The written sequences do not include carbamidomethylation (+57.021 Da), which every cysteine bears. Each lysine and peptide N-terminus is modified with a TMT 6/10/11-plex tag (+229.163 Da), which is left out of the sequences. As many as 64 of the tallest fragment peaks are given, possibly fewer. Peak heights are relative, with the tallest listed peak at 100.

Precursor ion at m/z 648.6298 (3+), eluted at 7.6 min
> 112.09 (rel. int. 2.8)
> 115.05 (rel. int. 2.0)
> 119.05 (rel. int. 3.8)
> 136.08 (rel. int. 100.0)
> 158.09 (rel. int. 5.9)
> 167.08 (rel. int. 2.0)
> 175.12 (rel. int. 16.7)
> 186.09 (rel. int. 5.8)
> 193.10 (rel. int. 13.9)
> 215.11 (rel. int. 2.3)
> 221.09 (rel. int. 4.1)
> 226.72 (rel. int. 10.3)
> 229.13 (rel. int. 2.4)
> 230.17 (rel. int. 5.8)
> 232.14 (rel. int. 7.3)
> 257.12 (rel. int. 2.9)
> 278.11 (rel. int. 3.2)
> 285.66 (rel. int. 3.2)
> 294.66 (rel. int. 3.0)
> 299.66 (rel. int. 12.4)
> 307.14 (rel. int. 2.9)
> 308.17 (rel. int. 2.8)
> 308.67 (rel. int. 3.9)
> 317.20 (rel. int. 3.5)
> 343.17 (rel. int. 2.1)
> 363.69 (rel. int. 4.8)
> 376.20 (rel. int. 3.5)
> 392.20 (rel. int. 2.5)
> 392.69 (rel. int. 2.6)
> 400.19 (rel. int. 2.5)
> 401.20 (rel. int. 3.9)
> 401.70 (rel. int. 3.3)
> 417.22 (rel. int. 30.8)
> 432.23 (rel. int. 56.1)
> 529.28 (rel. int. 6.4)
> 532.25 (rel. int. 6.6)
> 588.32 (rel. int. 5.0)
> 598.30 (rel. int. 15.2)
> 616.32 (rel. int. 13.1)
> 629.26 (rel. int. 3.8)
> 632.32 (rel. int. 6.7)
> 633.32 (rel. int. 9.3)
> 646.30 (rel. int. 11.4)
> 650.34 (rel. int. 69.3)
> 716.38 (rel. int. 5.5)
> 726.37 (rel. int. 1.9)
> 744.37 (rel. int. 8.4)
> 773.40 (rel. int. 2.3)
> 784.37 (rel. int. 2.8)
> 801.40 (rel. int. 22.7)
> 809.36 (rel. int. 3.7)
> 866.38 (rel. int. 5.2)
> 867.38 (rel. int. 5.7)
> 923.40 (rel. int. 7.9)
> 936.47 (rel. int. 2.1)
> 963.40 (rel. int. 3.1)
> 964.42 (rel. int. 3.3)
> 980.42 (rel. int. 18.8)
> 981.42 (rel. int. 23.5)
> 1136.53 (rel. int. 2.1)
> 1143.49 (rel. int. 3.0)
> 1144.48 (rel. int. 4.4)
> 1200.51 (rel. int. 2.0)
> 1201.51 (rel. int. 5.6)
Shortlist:
* SDPSQGYGGGYNDGQGR, 90%
Calculated monoisotopic mass: 1942.8608 Da; Precursor error: +3.5 ppm; Bonds covered: 15 of 16; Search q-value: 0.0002
Fragment matches: 136.08 immonium Y, 432.23 b2, 417.22 y4, 801.40 b6, 980.42 y10, 175.12 y1, 598.30 b4-18, 193.10 internal GY-28, 616.32 b4, 646.30 y6, 744.37 b5, 923.40 y9, 232.14 y2, 532.25 y5, 529.28 b3, 158.09 y1-17, 230.17 cleaved tag, 186.09 internal QG, 867.38 y8+i, 716.38 a5, 866.38 y8, 588.32 a4, 221.09 internal GY, 629.26 y6-17, 809.36 y7, 317.20 b1, 964.42 y10-17+i, 278.11 internal YN, 963.40 y10-17, 1143.49 y11, 112.09 immonium R-17, 784.37 b6-17, 400.19 y4-17, 773.40 a6, 215.11 y2-17, 343.17 y3-17, 115.05 internal GG, 1200.51 y12, 726.37 b5-18

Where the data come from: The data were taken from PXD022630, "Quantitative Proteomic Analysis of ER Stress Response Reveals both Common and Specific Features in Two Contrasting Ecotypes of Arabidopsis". Taxonomy: Arabidopsis thaliana. Proteins were cut into peptides with trypsin. The instrument was Q Exactive, and the fragmentation method was HCD.